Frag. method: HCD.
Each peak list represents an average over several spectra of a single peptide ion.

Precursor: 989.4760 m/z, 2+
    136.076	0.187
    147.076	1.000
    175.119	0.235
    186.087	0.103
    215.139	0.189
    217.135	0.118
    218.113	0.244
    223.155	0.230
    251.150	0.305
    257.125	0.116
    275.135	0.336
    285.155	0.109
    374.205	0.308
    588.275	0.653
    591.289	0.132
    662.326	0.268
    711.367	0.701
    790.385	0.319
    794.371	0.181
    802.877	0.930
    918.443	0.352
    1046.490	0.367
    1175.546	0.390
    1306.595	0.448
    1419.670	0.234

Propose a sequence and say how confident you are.
HIGPDAAQQQEMLNAVGAQ - secure

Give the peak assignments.
y1: 147.076
b15^2: 802.877
b11^2: 588.275
b12: 1306.595
b11: 1175.546
b9: 918.443
y3: 275.135
b8: 790.385
y4: 374.205
b2: 251.150
b7: 662.326
y2: 218.113
b13: 1419.670
a2: 223.155
b15-NH3^2: 794.371
b6: 591.289
y3-H2O: 257.125
int. NAV: 285.155
int. NA: 186.087

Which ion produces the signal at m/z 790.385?
mz=790.385; ion=b8; description=the first 8 residues (HIGPDAAQ), charge 1+

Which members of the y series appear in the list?
y1, y2, y3 and y4.

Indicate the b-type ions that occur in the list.
b2, b6, b7, b8, b9, b11, b12, b13 and b15.